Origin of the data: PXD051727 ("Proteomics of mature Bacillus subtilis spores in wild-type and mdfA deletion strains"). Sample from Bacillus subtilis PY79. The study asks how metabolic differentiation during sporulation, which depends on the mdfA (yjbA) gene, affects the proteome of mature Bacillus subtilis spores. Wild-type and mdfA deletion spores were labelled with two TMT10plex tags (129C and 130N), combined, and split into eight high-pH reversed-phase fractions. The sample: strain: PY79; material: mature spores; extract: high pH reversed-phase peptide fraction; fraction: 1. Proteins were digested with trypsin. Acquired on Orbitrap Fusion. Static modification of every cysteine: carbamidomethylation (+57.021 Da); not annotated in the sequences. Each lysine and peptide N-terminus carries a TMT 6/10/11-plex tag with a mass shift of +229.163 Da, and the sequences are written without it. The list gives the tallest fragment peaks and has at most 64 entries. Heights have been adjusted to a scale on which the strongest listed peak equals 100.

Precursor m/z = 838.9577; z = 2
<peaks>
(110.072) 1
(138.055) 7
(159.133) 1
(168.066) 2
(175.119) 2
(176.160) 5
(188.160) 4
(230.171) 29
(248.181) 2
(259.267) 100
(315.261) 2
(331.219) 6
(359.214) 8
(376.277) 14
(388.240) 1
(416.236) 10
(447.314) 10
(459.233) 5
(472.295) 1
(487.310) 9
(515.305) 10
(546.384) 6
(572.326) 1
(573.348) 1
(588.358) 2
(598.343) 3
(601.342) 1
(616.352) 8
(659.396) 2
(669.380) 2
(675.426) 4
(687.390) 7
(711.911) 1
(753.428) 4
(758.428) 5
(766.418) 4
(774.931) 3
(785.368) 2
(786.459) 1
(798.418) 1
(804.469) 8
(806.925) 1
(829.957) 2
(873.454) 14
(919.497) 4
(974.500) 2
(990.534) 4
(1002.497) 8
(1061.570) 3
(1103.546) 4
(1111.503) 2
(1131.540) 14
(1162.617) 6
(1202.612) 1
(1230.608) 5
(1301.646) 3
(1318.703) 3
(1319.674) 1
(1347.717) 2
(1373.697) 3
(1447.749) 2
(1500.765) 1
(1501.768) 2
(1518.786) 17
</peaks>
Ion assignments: tag ion = 230.171, a(1) = 331.219, b(1) = 359.214, y(1) = 376.277, a(2) = 388.240, b(2) = 416.236, y(2) = 447.314, a(3) = 487.310, b(3) = 515.305, y(3) = 546.384, a(4) = 588.358, b(4)-H2O = 598.343, b(4) = 616.352, a(5) = 659.396, b(5)-H2O = 669.380, y(4) = 675.426, b(5) = 687.390, b(6) = 758.428, y(5)-H2O = 786.459, y(5) = 804.469, p-H2O++ = 829.957, b(7) = 873.454, y(6) = 919.497, a(8) = 974.500, y(7) = 990.534, b(8) = 1002.497, y(8) = 1061.570, a(9) = 1103.546, b(9) = 1131.540, y(9) = 1162.617, a(10) = 1202.612, b(10) = 1230.608, b(11) = 1301.646, y(11) = 1318.703
Call: EGVTAADEEVAK
Certainty: near certain
Monoisotopic mass: 1675.9034 Da | Precursor error: -1.5 ppm | Share of listed intensity explained: 55% | Bonds covered: 11 of 11 | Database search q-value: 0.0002 | Protein: GTPase Der (der, P50743) | Position in protein: 94-105 | Taxon: Bacillus subtilis | Stretches of unproven order: none